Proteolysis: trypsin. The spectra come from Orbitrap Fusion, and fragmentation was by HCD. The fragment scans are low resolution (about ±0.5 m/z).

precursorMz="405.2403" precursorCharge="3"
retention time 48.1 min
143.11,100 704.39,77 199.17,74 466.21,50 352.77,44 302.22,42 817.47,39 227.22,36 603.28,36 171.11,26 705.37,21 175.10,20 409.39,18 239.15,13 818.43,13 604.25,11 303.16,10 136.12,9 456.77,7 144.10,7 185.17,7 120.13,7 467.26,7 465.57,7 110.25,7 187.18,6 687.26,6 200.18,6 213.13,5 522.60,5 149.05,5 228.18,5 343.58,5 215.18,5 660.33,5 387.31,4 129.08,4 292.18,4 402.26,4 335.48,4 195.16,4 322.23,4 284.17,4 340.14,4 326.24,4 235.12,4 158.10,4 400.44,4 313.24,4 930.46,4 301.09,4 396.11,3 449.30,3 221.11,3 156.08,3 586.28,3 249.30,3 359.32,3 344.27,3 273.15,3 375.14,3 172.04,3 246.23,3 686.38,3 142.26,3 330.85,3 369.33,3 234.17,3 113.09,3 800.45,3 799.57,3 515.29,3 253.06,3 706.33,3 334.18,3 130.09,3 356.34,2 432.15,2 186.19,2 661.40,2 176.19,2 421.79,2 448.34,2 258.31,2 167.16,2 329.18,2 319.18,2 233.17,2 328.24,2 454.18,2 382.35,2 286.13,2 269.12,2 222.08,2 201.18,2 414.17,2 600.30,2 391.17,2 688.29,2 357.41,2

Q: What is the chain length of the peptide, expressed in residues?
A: A total of 10 residues.

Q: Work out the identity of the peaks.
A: 175.10 = y1 +R | 303.16 = y2 +Q | 466.21 = y3 +Y | 603.28 = y4 +H | 302.22 = y4++ | 704.39 = y5 +T | 352.77 = y5++ | 817.47 = y6 +I | 409.39 = y6++ | 930.46 = y7 +L | 171.11 = b2 +AV | 284.17 = b3 +L | 199.17 = b4++ +L | 143.11 = a2 | 136.12 = imm(Y) | 467.26 = y3 isotope | 604.25 = y4 isotope | 705.37 = y5 isotope | 818.43 = y6 isotope

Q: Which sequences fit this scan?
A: AVLLITHYQR (99%)